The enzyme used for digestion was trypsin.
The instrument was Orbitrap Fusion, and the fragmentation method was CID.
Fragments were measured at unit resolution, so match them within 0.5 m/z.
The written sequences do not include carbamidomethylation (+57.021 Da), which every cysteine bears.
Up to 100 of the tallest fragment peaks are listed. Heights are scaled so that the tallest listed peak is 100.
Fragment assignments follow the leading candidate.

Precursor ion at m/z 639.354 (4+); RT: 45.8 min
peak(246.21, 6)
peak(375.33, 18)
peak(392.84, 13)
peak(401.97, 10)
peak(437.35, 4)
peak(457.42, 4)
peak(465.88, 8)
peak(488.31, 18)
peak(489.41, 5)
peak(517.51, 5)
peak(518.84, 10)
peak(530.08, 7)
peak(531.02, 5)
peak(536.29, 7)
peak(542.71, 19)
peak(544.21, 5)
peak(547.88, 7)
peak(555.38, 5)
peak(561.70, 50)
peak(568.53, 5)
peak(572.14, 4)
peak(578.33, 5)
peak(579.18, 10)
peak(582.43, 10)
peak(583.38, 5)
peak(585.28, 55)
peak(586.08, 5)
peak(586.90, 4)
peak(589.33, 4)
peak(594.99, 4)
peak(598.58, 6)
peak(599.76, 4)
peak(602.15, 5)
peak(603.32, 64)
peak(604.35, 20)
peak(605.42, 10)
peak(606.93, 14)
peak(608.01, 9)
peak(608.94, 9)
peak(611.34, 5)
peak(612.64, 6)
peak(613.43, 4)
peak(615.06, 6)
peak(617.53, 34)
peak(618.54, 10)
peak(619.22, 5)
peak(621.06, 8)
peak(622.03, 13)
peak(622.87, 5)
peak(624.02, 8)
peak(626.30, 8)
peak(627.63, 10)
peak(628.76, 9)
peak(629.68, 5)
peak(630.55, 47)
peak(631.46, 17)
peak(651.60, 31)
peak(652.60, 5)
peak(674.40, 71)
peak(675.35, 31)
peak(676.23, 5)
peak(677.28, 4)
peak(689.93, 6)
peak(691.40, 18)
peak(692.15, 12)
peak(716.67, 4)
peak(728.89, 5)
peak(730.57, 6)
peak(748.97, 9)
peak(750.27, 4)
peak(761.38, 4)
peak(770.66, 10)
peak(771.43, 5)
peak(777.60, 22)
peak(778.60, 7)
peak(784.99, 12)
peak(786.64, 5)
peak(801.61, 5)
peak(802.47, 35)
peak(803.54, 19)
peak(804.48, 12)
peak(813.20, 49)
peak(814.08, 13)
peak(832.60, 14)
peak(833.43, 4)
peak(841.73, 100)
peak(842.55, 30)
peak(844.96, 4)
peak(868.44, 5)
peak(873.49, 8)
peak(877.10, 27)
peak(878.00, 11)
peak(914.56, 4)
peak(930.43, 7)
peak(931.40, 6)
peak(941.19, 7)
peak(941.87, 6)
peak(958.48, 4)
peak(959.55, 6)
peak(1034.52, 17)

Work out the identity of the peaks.
- y2 +AR, 246.21
- y3 +E, 375.33
- y4 +I, 488.31
- y5 +D, 603.32
- y6 +A, 674.40
- y7 +Q, 802.47
- y7++, 401.97
- y8 +A, 873.49
- y9 +G, 930.43
- y9++, 465.88
- y16++, 801.61
- b5, 582.43
- b13++, 748.97
- b14++ +G, 777.60
- b15++ +A, 813.20
- b16++ +G, 841.73
- b16+++, 561.70
- b17++ +A, 877.10
- b17+++, 585.28
- b18++ +Q, 941.19
- b19+++ +A, 651.60
- b16-H2O++, 832.60
- b12++ or y14-H2O++, 691.40
- y4 isotope, 489.41
- b5 isotope, 583.38
- y5 isotope, 604.35
- y6 isotope, 675.35
- y7 isotope, 803.54

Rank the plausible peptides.
RVVLNKENTTIIDGAGAQADIEAR
Conf.: almost certain

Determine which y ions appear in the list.
y2, y3, y4, y5, y6, y7, y8, y9 and y16.

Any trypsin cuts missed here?
2 (after R1 and K6).

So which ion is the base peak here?
That peak, m/z 841.73, is b16++: the first 16 residues (RVVLNKENTTIIDGAG), charge 2+.

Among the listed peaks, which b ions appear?
b5, b13, b14, b15, b16, b17, b18 and b19.